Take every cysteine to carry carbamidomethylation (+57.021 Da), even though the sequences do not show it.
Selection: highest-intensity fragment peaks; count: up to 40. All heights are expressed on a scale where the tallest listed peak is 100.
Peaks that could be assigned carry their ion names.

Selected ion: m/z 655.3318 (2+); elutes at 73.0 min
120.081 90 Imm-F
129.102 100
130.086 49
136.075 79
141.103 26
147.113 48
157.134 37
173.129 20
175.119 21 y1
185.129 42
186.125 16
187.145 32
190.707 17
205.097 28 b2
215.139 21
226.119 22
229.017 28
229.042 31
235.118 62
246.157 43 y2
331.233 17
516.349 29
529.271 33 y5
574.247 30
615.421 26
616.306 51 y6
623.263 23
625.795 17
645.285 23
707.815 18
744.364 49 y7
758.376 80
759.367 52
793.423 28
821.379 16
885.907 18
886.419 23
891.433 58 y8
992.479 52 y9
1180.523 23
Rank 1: FGLTFQSPADAR (99%)
Precursor error: +2.1 ppm
Bonds covered: 8 of 11
Precursor neutral mass: 1308.649 Da
Residues the ladder does not order: F1-G2, P8-D10

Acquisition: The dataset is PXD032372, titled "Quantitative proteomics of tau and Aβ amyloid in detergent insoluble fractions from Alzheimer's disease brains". The sample derives from Homo sapiens. The sample: material: frontal cortex; clinical group: Alzheimer's disease. The enzyme used for digestion was trypsin. The mass spectrometer used was Orbitrap Eclipse, with HCD as the fragmentation method.